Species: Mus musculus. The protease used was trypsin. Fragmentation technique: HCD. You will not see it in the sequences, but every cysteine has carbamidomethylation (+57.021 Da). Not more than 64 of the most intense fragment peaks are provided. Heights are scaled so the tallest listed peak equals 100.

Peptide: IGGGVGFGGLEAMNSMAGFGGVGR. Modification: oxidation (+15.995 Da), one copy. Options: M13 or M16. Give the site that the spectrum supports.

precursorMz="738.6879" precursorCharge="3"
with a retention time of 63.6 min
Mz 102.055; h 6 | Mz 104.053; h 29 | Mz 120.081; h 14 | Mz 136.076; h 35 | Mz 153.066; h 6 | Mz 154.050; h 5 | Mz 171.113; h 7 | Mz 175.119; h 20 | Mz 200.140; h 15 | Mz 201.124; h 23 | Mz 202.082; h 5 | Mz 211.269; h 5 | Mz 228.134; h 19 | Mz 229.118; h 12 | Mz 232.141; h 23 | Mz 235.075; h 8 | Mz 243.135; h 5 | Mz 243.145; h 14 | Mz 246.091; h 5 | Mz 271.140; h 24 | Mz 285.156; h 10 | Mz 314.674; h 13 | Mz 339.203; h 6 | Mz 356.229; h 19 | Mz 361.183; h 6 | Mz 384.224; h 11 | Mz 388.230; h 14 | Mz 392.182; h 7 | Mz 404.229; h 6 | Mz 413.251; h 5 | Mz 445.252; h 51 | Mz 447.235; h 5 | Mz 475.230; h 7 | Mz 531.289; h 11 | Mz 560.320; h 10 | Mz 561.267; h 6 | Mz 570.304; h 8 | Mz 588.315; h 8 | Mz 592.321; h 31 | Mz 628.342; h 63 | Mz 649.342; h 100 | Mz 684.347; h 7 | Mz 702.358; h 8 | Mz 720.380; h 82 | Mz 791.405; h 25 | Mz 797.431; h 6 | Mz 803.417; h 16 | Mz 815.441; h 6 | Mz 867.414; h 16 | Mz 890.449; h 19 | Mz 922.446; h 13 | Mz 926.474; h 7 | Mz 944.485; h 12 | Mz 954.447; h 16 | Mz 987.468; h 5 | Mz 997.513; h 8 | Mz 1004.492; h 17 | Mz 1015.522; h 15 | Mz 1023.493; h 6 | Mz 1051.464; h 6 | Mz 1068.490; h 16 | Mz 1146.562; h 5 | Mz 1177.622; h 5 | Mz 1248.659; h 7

y9 at 867.414, y10 at 954.447 and y11 at 1068.490 can be explained by M16 but not by M13. It is on M16, making the peptide IGGGVGFGGLEAMNSM[+15.9949]AGFGGVGR.

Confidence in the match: 0.99
Explained peaks: imm. E (102.06) | imm. M (104.05) | imm. F (120.08) | b2 (171.11) | y1 (175.12) | a3 (200.14) | internal NS (202.08) | b3 (228.13) | y2 (232.14) | internal SM[+15.9949] (235.08) | internal LE (243.14) | internal MN (246.09) | internal GGGV (271.14) | b4 (285.16) | a5 (356.23) | b5 (384.22) | y4 (388.23) | y5 (445.25) | a7 (560.32) | b7-H2O (570.30) | b7 (588.32) | y6 (592.32) | y7 (649.34) | b9-H2O (684.35) | b9 (702.36) | y8 (720.38) | b10-H2O (797.43) | y9-CH4SO (803.42) | b10 (815.44) | y9 (867.41) | y10-CH4SO (890.45) | b11-H2O (926.47) | b11 (944.49) | y10 (954.45) | b12-H2O (997.51) | y11-CH4SO (1004.49) | b12 (1015.52) | y11-NH3 (1051.46) | y11 (1068.49) | b13 (1146.56)